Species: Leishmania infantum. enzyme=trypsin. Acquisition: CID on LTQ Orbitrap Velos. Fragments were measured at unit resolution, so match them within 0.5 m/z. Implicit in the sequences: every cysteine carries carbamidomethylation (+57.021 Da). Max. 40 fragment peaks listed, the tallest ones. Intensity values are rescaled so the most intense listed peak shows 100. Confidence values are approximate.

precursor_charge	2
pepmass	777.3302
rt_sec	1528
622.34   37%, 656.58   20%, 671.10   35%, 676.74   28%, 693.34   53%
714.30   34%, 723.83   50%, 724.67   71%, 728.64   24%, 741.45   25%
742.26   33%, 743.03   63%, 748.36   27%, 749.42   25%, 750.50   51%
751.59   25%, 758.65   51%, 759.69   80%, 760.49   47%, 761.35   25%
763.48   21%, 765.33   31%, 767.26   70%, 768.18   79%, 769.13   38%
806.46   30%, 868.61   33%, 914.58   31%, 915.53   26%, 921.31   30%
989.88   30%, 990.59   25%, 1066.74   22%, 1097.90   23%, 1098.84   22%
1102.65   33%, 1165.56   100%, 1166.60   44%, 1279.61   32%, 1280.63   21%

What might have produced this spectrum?
* NCNPFDLATCDAR	near certain, 99%

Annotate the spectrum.
| m/z | ion |
|---|---|
| 622.34 | y5 |
| 693.34 | y6 |
| 806.46 | y7 |
| 921.31 | y8 |
| 1165.56 | y10 |
| 1279.61 | y11 |
| 748.36 | b6 |
| 768.18 | parent-H2O++ |
| 1166.60 | y10 iso1 |
| 1280.63 | y11 iso1 |

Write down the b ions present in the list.
b6.

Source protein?
Hypothetical_protein_-_conserved (LINF_350023200, A0A6L0XRQ3), residues 29 to 41.

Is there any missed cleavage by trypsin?
No missed sites.

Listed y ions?
y5, y6, y7, y8, y10 and y11.